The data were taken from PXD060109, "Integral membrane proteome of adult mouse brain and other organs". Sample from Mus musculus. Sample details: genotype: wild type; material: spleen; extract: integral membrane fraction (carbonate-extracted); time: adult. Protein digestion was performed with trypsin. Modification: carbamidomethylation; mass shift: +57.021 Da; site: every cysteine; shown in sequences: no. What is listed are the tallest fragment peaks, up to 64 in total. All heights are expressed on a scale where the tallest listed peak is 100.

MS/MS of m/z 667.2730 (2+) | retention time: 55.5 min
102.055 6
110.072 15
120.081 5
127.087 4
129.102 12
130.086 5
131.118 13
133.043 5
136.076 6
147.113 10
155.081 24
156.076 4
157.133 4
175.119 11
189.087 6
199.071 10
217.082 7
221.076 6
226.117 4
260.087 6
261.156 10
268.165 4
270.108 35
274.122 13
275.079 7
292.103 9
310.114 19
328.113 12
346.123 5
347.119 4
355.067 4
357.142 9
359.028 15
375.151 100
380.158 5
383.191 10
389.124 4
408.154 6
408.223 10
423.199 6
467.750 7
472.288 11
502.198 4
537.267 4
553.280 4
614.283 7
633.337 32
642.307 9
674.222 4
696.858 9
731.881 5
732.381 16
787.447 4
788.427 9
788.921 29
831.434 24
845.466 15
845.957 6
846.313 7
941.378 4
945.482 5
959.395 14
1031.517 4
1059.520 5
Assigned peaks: 221.076 (y2 +DS); 375.151 (y4 +PG); 642.307 (y7 +PGL); 217.082 (b2 +DT); 346.123 (b3 +E); 846.313 (b9); 959.395 (b10 +L); 260.087 (y3-H2O); 357.142 (y4-H2O); 199.071 (b2-H2O); 328.113 (b3-H2O); 674.222 (b7-H2O); 941.378 (b10-H2O); 189.087 (a2); 268.165 (int(PGL)); 270.108 (int(GDP)); 347.119 (int(SSGD)); 383.191 (int(DPGL)); 537.267 (int(PGLPGD)); 102.055 (imm E)
First choice: DTESSGDPGLPGDS, probability 90%
Modified residues: none
Molecular formula: C52H80N14O27
Calculated mass: 1332.5317 Da
Precursor error: -0.2 ppm
Matched intensity: 38%
Bonds covered: 6 of 13
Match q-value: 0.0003
Observed mass: 1332.531 Da
Residues whose order the peaks leave open: D1-T2, S4-D7, P8-G9, P11-G12, D13-S14